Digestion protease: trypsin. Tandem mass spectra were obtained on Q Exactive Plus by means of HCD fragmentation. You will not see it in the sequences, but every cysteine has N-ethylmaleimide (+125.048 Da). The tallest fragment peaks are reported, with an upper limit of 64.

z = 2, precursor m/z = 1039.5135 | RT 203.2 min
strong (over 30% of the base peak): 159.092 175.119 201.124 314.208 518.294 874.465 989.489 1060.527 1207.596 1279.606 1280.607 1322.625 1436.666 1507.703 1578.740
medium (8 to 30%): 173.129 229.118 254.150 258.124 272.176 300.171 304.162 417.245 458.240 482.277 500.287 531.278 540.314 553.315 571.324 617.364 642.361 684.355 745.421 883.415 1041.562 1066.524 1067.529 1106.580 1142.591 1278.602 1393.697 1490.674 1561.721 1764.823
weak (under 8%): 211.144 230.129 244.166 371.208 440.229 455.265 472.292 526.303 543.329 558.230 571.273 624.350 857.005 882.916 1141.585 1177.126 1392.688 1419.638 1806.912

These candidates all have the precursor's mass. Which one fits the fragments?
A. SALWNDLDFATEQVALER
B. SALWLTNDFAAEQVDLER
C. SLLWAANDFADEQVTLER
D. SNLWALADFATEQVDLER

Result: C, SLLWAANDFADEQVTLER. Totals of matched b and y ions: 4 for A, 6 for B, 21 for C and 7 for D.

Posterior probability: 99%
Peak identities: 175.12 is y1, 304.16 is y2, 417.25 is y3, 518.29 is y4, 617.36 is y5, 745.42 is y6, 874.47 is y7, 989.49 is y8, 1060.53 is y9, 1207.60 is y10, 1322.63 is y11, 1436.67 is y12, 1507.70 is y13, 1578.74 is y14, 1764.82 is y15, 882.92 is y15^2, 201.12 is b2, 314.21 is b3, 500.29 is b4, 571.32 is b5, 642.36 is b6, 1419.64 is y12-NH3, 1490.67 is y13-NH3, 1561.72 is y14-NH3, 482.28 is b4-H2O, 553.32 is b5-H2O, 624.35 is b6-H2O, 173.13 is a2, 472.29 is a4, 543.33 is a5, 230.13 is WA-CO internal, 258.12 is WA internal, 272.18 is LW-CO internal, 300.17 is LW internal, 371.21 is LWA internal, 159.09 is imm W, 883.42 is y15^2 isotope